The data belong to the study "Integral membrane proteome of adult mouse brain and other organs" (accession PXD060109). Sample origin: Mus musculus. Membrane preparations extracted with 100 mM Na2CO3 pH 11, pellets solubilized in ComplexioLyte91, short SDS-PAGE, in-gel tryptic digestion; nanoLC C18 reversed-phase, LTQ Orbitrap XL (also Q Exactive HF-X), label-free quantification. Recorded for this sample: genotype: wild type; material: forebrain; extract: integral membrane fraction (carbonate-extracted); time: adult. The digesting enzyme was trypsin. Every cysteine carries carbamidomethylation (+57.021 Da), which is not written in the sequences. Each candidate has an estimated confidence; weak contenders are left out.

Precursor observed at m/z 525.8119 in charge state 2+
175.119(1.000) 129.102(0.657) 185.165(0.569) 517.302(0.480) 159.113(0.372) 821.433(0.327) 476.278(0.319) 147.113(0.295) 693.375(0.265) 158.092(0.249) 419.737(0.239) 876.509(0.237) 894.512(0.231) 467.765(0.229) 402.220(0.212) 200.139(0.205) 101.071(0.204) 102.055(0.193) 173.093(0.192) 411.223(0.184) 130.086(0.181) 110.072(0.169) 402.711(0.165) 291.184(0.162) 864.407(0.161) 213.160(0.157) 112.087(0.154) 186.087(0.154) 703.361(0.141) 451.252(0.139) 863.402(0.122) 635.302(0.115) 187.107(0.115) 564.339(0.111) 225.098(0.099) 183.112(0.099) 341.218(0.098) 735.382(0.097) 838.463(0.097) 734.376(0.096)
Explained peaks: 175.119 (y(1) +R), 291.184 (y(4) 2+ +IHR), 838.463 (y(6) +QE), 419.737 (y(6) 2+), 476.278 (y(7) 2+ +L), 213.160 (b(2) +VL), 341.218 (b(3) +Q), 876.509 (b(7)), 158.092 (y(1)-NH3), 451.252 (y(3)-NH3), 564.339 (y(4)-NH3), 693.375 (y(5)-NH3), 821.433 (y(6)-NH3), 411.223 (y(6)-NH3 2+), 467.765 (y(7)-NH3 2+), 185.165 (a(2)), 517.302 (precursor-NH3 2+), 101.071 (immonium Q), 102.055 (immonium E), 110.072 (immonium H), 112.087 (immonium R-NH3)
Proposed peptide: VLQEIHRR - 0.98
Mass error: -0.2 ppm
Matched intensity: 60%
Backbone bonds with an ion: 5 of 7
Protein match: Inactive dipeptidyl peptidase 10 (Dpp10, Q6NXK7)
Residues: 612-619
Protein's organism: Mus musculus
Neutral mass: 1049.609 Da